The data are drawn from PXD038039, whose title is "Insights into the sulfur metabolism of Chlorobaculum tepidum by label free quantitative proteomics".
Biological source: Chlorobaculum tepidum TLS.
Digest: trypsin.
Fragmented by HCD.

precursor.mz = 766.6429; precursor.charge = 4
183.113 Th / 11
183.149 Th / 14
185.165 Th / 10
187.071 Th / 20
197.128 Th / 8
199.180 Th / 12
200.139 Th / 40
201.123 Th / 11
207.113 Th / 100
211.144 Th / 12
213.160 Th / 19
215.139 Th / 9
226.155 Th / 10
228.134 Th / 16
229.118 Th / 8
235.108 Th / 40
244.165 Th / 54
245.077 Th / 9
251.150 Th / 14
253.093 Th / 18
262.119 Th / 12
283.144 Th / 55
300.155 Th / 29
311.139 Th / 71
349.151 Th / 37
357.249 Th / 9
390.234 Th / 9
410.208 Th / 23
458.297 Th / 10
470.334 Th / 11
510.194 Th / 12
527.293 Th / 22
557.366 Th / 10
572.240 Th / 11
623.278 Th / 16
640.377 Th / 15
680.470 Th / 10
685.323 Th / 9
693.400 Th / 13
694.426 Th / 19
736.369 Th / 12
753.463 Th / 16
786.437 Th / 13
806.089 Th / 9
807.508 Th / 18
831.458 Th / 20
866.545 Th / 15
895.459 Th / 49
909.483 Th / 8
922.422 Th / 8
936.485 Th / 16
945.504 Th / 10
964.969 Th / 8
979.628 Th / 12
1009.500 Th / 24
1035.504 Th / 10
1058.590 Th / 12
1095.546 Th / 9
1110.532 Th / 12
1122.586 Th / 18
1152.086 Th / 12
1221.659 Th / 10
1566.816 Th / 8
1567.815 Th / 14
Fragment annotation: 244.165 is y2+ +PK, 357.249 is y3+ +L, 458.297 is y4+ +T, 557.366 is y5+ +V, 694.426 is y6+ +H, 807.508 is y7+ +L, 1567.815 is y15+, 909.483 is y17++ +HI, 1095.546 is y20++ +DQE, 1152.086 is y21++ +I, 806.089 is y22+++ +I, 235.108 is b2+ +SF, 349.151 is b3+ +N, 226.155 is y2-H2O+, 207.113 is a2+, 300.155 is internal IGE, 510.194 is internal DQEH
Leading candidate: SFNIGEIIDQEHIGATYDN[Ammonia-loss]GVLHVTLPK (very low)
Measured neutral mass: 3062.542 Da